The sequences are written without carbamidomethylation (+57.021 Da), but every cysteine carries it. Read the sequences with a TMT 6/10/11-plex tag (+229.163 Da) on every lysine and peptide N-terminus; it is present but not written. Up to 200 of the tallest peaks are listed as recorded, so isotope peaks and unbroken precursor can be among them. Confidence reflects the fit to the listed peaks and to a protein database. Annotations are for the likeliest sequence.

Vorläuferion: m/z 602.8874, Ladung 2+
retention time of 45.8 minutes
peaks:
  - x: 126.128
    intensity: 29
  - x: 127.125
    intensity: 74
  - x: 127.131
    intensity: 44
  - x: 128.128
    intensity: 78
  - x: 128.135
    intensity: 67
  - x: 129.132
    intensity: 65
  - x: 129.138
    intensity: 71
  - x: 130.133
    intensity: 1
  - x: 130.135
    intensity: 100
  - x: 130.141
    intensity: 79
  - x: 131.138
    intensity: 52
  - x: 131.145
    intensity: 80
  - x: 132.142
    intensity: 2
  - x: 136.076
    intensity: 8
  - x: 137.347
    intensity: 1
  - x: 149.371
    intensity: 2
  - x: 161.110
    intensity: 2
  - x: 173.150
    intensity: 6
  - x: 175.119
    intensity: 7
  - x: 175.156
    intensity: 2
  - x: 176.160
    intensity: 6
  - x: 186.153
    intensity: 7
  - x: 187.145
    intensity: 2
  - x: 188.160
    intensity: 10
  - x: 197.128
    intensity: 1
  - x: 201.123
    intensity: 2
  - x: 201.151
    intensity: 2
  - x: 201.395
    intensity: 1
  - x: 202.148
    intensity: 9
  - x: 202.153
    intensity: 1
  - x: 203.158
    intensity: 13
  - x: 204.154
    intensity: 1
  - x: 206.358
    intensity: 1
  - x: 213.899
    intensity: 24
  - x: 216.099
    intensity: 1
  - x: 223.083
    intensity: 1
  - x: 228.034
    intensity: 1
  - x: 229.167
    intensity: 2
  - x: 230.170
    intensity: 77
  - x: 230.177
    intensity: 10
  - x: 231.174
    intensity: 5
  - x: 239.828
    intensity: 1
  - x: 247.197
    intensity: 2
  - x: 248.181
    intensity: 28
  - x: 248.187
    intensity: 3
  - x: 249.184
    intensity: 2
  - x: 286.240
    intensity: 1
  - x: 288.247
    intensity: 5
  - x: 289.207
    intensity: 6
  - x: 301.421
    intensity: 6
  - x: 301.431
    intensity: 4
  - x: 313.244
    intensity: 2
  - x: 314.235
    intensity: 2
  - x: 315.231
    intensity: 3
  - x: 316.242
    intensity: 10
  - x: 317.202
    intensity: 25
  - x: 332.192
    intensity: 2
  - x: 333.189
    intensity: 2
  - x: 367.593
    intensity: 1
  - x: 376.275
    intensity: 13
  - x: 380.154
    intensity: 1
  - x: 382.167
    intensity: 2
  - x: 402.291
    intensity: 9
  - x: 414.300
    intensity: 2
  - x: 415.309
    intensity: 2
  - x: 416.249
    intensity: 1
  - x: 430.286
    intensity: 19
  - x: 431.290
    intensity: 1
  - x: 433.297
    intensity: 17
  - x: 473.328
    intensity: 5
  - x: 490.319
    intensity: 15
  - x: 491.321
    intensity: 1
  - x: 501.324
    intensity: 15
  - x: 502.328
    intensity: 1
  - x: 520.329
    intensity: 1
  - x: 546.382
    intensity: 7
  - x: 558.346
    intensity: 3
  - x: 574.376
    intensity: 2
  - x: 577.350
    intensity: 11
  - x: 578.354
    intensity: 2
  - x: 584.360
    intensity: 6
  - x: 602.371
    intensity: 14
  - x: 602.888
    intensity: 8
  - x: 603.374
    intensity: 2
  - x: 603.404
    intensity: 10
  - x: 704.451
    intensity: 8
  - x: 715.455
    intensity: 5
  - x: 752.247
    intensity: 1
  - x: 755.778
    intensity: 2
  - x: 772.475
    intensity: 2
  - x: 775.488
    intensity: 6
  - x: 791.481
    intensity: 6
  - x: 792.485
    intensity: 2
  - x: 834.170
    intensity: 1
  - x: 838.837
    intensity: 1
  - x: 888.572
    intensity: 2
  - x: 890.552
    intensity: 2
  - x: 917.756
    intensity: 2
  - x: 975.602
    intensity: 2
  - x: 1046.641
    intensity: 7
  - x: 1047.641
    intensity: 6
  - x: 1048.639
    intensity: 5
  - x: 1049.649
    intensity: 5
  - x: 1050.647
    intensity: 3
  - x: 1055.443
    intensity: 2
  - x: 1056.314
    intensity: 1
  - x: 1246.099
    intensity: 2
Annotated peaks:
126.128	reporter
127.125	reporter
127.131	reporter
128.128	reporter
128.135	reporter
129.132	reporter
129.138	reporter
130.133	reporter
130.135	reporter
130.141	reporter
131.138	reporter
131.145	reporter
132.142	reporter+i
230.170	tag ion
231.174	tag ion+i
289.207	a1
317.202	b1
376.275	y1
402.291	a2
430.286	b2
431.290	b2+i
433.297	y2
473.328	a3
490.319	y3
491.321	y3+i
501.324	b3
502.328	b3+i
584.360	b4-H2O
602.888	parent²⁺
704.451	y5
715.455	b5
772.475	b6
775.488	y6
888.572	y7
Best hit: SLATLGGK
Confidence: 0.99
Lower-ranked matches: none close
Mods: only the fixed ones
Theoretical neutral mass: 1203.7593 Da
Backbone bonds with an ion: 6 of 7
Source protein: BRCA2-interacting transcriptional repressor EMSY (Emsy, Q8BMB0)
Protein positions: 510-517
Protein's organism: Mus musculus
Observed mass: 1203.760 Da
Residues the ladder does not order: T4-L5

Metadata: Species: Mus musculus. Recorded for this sample: run type: fraction series; material: hippocampus; time: 12 months of age; extract: RIPA-insoluble fraction (8 M urea, 2% SDS); tmt mix: wild type and N40K transgenic; fraction: 28. Enzymatic digestion was performed using trypsin. Measured on Q Exactive HF (HCD).